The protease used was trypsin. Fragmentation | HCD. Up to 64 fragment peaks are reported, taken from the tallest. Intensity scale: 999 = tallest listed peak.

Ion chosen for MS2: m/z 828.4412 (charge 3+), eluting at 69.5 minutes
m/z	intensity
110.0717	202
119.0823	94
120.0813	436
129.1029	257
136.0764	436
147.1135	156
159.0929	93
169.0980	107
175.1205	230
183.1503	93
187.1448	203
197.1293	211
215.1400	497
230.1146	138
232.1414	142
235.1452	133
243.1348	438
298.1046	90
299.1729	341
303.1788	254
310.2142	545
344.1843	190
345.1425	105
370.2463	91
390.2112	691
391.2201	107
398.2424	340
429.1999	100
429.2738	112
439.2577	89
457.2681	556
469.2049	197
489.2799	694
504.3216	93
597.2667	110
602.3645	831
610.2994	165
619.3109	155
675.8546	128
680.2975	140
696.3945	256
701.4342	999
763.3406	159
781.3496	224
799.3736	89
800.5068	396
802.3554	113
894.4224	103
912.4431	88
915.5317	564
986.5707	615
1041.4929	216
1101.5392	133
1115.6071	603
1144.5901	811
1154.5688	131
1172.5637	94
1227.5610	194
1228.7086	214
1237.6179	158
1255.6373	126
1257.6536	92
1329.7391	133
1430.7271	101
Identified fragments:
169.0980,int. PA
175.1205,y1
187.1448,a2
197.1293,b2-H2O
215.1400,b2
230.1146,int. QT
232.1414,y2
243.1348,int. LE
303.1788,y3
310.2142,b3-H2O
344.1843,int. TLE
345.1425,int. DQT
390.2112,y4
429.1999,int. LEAD
429.2738,a4
439.2577,b4-H2O
457.2681,b4
469.2049,int. PAAGGD
489.2799,y5
602.3645,y6
696.3945,b7
701.4342,y7
800.5068,y8
915.5317,y9
986.5707,y10
1115.6071,y11
1154.5688,b12
1228.7086,y12
1237.6179,b13-H2O
1255.6373,b13
1329.7391,y13
Assignment: LTLEPAAGGDQTTLEADVVLVSAGR, 0.99
Formula: C106H179N29O39; Monoisotopic mass: 2482.2915 Da; Explained intensity: 63%; Residues the ladder does not order: L1-T2, L3-E4, P5-A7, G8-T12